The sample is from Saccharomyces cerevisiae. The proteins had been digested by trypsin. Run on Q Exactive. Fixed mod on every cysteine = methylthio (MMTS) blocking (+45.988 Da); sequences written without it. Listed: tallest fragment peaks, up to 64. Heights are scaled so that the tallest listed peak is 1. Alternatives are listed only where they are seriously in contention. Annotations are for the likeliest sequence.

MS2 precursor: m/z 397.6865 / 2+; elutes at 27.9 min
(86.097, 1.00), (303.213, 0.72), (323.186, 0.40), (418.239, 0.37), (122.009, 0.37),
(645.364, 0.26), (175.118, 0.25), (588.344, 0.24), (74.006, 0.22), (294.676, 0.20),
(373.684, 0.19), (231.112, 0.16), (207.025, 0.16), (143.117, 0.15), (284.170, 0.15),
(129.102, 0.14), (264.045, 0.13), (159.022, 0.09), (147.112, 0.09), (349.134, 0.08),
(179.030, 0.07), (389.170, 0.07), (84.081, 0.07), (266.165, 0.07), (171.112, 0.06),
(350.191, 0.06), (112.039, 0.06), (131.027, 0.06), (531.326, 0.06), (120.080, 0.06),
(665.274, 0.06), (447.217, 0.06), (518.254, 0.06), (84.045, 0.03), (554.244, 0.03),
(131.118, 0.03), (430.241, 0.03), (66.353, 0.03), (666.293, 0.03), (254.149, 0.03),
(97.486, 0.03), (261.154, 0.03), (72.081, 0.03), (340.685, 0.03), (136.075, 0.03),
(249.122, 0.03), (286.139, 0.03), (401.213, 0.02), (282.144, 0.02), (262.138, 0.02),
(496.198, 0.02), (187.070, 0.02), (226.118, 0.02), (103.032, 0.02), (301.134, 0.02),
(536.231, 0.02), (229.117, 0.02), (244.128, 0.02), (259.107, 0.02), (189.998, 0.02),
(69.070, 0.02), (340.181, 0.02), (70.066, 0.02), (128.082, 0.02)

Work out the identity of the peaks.
m/z 175.118: y1+ +R
m/z 303.213: y2+ +K
m/z 418.239: y3+ +D
m/z 531.326: y4+ +I
m/z 266.165: y4++
m/z 588.344: y5+ +G
m/z 294.676: y5++
m/z 645.364: y6+ +G
m/z 323.186: y6++
m/z 207.025: b2+ +CG
m/z 264.045: b3+ +G
m/z 401.213: y3-NH3+
m/z 122.009: a1+
m/z 179.030: a2+
m/z 389.170: precursor-NH3++
m/z 143.117: int. GI-CO
m/z 171.112: int. GI
m/z 229.117: int. ID
m/z 244.128: int. DK
m/z 286.139: int. GID
m/z 84.081: imm. K-NH3
m/z 86.097: imm. L/I

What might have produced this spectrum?
CGGIDKR (99%)

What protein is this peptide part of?
Elongation factor 1-alpha (TEF1, P02994), residues 31 to 37.

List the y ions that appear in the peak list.
y1, y2, y3, y4, y5 and y6.

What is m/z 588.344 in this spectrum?
The signal at m/z 588.344 is annotated y5+: the last 5 residues (GIDKR), charge 1+.